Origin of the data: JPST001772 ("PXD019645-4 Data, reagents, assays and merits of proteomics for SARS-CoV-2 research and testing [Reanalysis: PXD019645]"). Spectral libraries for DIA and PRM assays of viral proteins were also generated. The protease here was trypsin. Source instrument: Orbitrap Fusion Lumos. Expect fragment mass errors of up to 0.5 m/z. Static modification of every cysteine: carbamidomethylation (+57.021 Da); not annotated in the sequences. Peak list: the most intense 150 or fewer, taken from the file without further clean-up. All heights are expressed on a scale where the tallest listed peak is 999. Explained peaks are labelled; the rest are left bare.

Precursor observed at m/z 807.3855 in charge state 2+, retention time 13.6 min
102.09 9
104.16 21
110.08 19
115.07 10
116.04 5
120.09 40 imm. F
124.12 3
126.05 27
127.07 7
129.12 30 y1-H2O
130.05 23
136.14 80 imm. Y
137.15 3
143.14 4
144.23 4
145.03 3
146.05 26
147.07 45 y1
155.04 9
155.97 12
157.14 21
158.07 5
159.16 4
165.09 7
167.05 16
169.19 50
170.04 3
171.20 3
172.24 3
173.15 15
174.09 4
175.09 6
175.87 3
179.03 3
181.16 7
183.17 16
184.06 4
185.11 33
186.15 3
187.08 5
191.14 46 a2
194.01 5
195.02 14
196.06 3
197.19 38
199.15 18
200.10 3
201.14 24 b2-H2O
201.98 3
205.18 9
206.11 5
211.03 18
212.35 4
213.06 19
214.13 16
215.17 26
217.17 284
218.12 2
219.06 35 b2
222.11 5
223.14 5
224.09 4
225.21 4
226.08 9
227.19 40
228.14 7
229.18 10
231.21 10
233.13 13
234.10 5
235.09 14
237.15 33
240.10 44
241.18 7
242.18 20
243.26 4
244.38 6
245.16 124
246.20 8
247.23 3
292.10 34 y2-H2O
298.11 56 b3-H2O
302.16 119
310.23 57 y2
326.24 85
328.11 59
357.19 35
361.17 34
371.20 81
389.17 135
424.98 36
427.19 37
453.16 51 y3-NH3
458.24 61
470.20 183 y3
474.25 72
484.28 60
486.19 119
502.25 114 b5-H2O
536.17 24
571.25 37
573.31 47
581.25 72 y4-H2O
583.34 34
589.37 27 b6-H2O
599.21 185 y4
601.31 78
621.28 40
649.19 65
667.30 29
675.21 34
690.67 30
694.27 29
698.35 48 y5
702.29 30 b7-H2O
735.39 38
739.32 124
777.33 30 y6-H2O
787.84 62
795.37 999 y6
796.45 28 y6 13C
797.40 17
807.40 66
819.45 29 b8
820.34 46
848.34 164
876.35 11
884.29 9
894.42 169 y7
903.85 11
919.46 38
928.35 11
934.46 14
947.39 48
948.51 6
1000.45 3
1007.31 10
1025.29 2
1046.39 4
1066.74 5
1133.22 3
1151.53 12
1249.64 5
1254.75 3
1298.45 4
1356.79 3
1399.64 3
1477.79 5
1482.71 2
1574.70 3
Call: MSPFGSLVPVECYK
Estimated confidence: confident, 99%
Molecular formula: C73H112N16O21S2 | Error: -4.0 ppm | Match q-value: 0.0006 | Stretches of unproven order: M1-S2, P3-L7